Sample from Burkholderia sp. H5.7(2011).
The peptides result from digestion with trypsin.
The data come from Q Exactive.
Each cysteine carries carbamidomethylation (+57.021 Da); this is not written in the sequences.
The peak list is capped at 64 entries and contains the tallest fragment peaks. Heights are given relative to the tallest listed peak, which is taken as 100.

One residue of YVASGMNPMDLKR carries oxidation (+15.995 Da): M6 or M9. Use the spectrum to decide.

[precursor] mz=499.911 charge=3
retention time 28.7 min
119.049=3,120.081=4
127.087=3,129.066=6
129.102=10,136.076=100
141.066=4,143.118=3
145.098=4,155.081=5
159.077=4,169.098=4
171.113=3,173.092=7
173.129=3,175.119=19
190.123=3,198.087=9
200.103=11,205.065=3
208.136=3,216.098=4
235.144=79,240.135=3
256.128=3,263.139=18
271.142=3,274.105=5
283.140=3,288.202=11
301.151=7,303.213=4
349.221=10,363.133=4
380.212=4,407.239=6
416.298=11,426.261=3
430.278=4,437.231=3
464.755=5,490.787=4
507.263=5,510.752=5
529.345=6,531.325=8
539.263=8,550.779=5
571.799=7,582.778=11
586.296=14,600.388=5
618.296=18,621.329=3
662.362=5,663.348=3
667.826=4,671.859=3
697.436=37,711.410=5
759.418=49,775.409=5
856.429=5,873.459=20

Site: M6. Peptide: YVASGM[+15.9949]NPMDLKR. Putting the modification on M6 matches y5+ at 662.362, y6+ at 759.418 and y7+ at 873.459; putting it on M9 does not.

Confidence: very strong
What each peak is:
136.076  imm. Y
141.066  internal AS-H2O
143.118  internal VA-CO
159.077  internal AS
171.113  internal VA
175.119  y1+
198.087  internal ASG-H2O
205.065  internal GM[+15.9949]
216.098  internal ASG
235.144  a2+
263.139  b2+
303.213  y2+
363.133  internal ASGM[+15.9949]
380.212  y6++
416.298  y3+
437.231  y7++
507.263  y9-CH4SO++
510.752  y8++
531.325  y4+
539.263  y9++
550.779  y10-CH4SO++
582.778  y10++
586.296  y11-CH4SO++
618.296  y11++
662.362  y5+
667.826  y12++
759.418  y6+
856.429  y7-NH3+
873.459  y7+